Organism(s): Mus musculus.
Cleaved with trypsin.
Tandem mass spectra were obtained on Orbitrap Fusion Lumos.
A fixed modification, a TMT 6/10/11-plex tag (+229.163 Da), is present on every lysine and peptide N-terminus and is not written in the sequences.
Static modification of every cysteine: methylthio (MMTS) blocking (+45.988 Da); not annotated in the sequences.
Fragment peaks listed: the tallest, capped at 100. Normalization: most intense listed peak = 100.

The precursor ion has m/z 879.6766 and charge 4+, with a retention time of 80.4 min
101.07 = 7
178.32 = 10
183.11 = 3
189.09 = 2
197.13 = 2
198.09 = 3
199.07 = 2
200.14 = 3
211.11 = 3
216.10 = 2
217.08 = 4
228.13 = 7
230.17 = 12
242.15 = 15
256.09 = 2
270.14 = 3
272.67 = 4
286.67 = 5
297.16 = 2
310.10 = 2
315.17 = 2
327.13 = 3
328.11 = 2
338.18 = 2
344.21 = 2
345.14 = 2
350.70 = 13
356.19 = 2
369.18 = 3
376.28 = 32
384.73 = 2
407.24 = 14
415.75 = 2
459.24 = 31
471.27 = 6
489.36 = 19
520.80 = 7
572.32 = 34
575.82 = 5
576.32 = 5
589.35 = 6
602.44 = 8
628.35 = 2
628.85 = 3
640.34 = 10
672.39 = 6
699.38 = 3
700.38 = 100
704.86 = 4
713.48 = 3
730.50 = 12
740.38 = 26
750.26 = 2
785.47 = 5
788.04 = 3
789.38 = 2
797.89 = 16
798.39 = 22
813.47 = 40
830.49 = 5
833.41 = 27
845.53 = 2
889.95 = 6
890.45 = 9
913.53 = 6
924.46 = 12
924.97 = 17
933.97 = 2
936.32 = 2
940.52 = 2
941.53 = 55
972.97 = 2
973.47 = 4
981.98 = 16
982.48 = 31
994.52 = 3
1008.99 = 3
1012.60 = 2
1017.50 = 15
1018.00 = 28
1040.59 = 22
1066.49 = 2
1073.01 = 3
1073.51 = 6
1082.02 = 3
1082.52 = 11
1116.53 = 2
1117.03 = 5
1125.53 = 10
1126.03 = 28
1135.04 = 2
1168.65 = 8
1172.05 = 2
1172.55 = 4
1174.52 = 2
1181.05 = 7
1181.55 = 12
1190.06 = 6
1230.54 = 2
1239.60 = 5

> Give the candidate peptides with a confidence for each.
1. NDLQLQVQSEADS[Phospho]LADAEERCDQLIK 99%

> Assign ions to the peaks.
y1 (376.28); y2 (489.36); y3 (602.44); y4 (730.50); y5 (845.53); y6 (994.52); y7²⁺ (575.82); y8²⁺ (640.34); y9²⁺ (704.86); y10²⁺ (740.38); y11²⁺ (797.89); y12²⁺ (833.41); y13²⁺ (889.95); y16²⁺ (1066.49); y18²⁺ (1174.52); b1 (344.21); b2 (459.24); b3 (572.32); b4 (700.38); b5 (813.47); b6 (941.53); b7 (1040.59); b8 (1168.65); y4-NH3 (713.48); y11-NH3²⁺ (789.38); y14-H3PO4²⁺ (924.46); y15-H3PO4²⁺ (981.98); y16-H3PO4²⁺ (1017.50); y17-H3PO4²⁺ (1082.02); y18-H3PO4²⁺ (1125.53); a4 (672.39); a5 (785.47); a6 (913.53); a7 (1012.60); int SE-CO (189.09); int QS-H2O (198.09); int SE-H2O (199.07); int QV-CO (200.14); int QS (216.10); int SE (217.08); int QV (228.13); int LQ (242.15); int VQS-H2O (297.16); int VQS (315.17); int QSE-H2O (327.13); int QSE (345.14); int QVQ (356.19); imm(Q) (101.07); whole tag (230.17); y7²⁺ iso1 (576.32); y11²⁺ iso1 (798.39); y13²⁺ iso1 (890.45); y14-H3PO4²⁺ iso1 (924.97); y15-H3PO4²⁺ iso1 (982.48); y16-H3PO4²⁺ iso1 (1018.00); y18-H3PO4²⁺ iso1 (1126.03)